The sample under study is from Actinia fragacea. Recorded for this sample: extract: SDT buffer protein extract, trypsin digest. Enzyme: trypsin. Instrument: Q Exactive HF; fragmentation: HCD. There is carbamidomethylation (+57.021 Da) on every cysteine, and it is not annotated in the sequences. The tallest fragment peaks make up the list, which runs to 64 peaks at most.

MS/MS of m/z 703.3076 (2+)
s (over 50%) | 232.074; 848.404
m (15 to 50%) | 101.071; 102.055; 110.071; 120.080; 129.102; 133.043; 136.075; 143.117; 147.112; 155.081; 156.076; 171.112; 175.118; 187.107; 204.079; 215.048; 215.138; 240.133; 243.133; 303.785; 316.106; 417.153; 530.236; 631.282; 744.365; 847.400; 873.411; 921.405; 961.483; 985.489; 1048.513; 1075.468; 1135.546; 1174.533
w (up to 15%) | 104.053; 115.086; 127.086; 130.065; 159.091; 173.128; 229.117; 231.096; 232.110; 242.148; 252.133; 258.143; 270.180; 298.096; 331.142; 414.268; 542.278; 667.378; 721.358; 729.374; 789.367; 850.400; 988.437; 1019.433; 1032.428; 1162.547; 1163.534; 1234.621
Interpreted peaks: 156.076 is y1+ +H; 316.106 is y2+ +C; 417.153 is y3+ +T; 530.236 is y4+ +L; 631.282 is y5+ +T; 744.365 is y6+ +L; 873.411 is y7+ +E; 988.437 is y8+ +D; 1075.468 is y9+ +S; 1174.533 is y10+ +V; 232.074 is b2+ +AC; 331.142 is b3+ +V; 298.096 is y2-H2O+; 204.079 is a2+; 102.055 is imm(E); 110.071 is imm(H); 133.043 is imm(C(cam))
Proposed sequence: ACVSDELTLTCH, probability 99%
PTMs: only the fixed ones
Chemical formula: C56H92N16O22S2
Calculated mass: 1404.6014 Da
Intensity explained: 34%
Backbone bonds with an ion: 10 of 11
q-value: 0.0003
Source protein: Hemicentin-1-like (LOC116308725, A0A6P8J4T8)